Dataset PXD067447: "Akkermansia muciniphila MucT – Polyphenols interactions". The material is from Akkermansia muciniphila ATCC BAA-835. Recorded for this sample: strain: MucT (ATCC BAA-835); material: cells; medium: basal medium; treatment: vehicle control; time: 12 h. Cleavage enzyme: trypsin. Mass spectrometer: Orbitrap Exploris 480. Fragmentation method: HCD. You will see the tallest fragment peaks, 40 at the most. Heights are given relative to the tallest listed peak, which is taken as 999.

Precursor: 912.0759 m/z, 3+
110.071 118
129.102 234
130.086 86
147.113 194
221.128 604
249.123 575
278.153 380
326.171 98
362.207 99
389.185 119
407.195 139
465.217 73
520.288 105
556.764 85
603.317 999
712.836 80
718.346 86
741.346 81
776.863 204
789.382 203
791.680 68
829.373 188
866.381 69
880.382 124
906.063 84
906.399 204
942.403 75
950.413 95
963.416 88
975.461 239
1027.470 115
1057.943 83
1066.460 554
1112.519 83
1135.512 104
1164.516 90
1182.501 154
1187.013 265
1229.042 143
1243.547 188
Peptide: TFICSEKEEDAGPTNHWADPVEMK - 0.99
Mods: none
Molecular formula: C118H176N30O41S2
Theoretical neutral mass: 2733.2051 Da
Precursor error: +0.3 ppm
Observed mass: 2733.206 Da
Order taken from the database: T1-F2, S5-E6, E8-D10, P13-N15, P20-V21
Peak identities:
| m/z | ion |
|---|---|
| 603.32 | y5 |
| 221.13 | a2 |
| 249.12 | b2 |
| 1066.46 | b19(2+) |
| 278.15 | y2 |
| 1187.01 | y21(2+) |
| 975.46 | y8 |
| 129.10 | y1-H2O |
| 776.86 | y14(2+) |
| 906.40 | p-NH3(3+) |
| 789.38 | y7 |
| 147.11 | y1 |
| 1243.55 | y22(2+) |
| 829.37 | y22(3+) |
| 1182.50 | b10 |
| 1229.04 | b22(2+) |
| 407.20 | y3 |
| 880.38 | b16(2+) |
| 389.19 | y3-H2O |
| 110.07 | imm H |
| 1027.47 | y18(2+) |
| 1135.51 | y20(2+) |
| 362.21 | b3 |
| 326.17 | int PVE |
| 1164.52 | b21(2+) |
| 963.42 | y17(2+) |
| 718.35 | y6 |
| 130.09 | y1-NH3 |
| 556.76 | y9(2+) |
| 906.06 | p-H2O(3+) |
| 1057.94 | b19-NH3(2+) |
| 1112.52 | y9 |
| 741.35 | y13(2+) |
| 712.84 | y12(2+) |
| 465.22 | b4 |
| 791.68 | y21(3+) |